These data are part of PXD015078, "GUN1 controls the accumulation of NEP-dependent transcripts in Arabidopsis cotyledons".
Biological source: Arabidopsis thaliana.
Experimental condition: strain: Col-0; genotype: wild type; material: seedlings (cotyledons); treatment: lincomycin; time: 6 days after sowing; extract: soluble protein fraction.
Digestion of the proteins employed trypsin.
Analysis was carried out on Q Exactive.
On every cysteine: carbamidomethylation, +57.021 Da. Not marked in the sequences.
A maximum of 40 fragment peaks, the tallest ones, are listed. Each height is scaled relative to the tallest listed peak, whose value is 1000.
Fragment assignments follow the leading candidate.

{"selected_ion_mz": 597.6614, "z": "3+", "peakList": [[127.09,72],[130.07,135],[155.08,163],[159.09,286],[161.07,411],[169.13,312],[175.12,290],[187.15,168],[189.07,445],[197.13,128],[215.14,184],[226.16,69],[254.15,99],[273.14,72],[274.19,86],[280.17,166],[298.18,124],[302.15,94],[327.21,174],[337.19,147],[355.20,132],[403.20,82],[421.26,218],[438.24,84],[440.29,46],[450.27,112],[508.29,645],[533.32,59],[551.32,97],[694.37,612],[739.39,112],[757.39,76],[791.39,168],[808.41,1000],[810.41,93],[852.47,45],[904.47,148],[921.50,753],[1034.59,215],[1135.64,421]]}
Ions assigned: y1 (175.12); y2 (274.19); y3 (421.26); y4 (508.29); y5 (694.37); y6 (808.41); y7 (921.50); y8 (1034.59); y9 (1135.64); b2 (189.07); b3 (302.15); b4 (403.20); b8 (757.39); y6-NH3 (791.39); y7-NH3 (904.47); b8-H2O (739.39); b9-H2O (852.47); a2 (161.07); GP-CO internal (127.09); GP internal (155.08); PV-CO internal (169.13); LT-CO internal (187.15); PV internal (197.13); LT internal (215.14); GPV internal (254.15); PVT-H2O internal (280.17); PVT internal (298.18); TGPV internal (355.20); W immonium (159.09)
ID: GMLTGPVTILNWSFVR (prob. 99%)
Mods: none
Elemental formula: C83H131N21O21S
Monoisotopic mass: 1789.9549 Da
Bonds covered: 12 of 15
Order not shown by the fragments: G1-M2, G5-V7